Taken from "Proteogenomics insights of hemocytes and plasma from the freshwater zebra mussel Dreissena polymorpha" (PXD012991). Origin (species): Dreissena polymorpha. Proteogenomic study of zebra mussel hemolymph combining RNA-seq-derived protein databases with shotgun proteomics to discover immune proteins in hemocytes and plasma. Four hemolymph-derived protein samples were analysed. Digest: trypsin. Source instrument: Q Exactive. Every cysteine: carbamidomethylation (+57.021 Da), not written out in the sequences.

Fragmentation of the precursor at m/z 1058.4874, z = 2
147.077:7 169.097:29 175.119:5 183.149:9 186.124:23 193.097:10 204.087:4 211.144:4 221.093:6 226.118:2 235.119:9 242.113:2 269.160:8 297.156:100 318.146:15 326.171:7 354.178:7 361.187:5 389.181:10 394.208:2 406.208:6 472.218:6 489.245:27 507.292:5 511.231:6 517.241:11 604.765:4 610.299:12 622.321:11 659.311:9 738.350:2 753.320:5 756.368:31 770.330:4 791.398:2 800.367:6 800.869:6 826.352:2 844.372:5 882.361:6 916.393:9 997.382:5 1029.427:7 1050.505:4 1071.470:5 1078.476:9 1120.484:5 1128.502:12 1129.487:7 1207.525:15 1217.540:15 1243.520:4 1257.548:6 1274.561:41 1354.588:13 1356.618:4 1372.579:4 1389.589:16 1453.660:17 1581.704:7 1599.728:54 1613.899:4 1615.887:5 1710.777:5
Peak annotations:
- y1 +Q, 147.08
- y5, 659.31
- y6 +P, 756.37
- y7 +C, 916.39
- y9 +GF, 1120.48
- y10 +P, 1217.54
- y11 +G, 1274.56
- y12 +D, 1389.59
- y14 +PI, 1599.73
- y14^2+, 800.37
- b2 +GY, 221.09
- b3 +P, 318.15
- b4 +A, 389.18
- b5 +Q, 517.24
- y6-H2O, 738.35
- y14-H2O, 1581.70
- a2, 193.10
- a4, 361.19
- a5, 489.25
- internal PAQ, 297.16
- internal PID, 326.17
- internal PAQP, 394.21
- internal PAQPI, 507.29
- internal PHEF, 511.23
- internal PHEFV, 610.30
- internal PAQPID, 622.32
- y14^2+ isotope, 800.87
Best hit: GYPAQPIDGPGFCPHEFVQ [almost certain]
Molecular formula: C97H134N24O28S | Theoretical neutral mass: 2114.9520 Da | Mass error: +3.9 ppm | Bonds covered: 12 of 18 | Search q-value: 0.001 | Protein match: Beta-hexosaminidase (DPMN_038219, A0A9D4MGN2) | Position in protein: 540-558 | Taxon: Dreissena polymorpha | Neutral mass: 2114.960 Da | Termini: one end was not made by the enzyme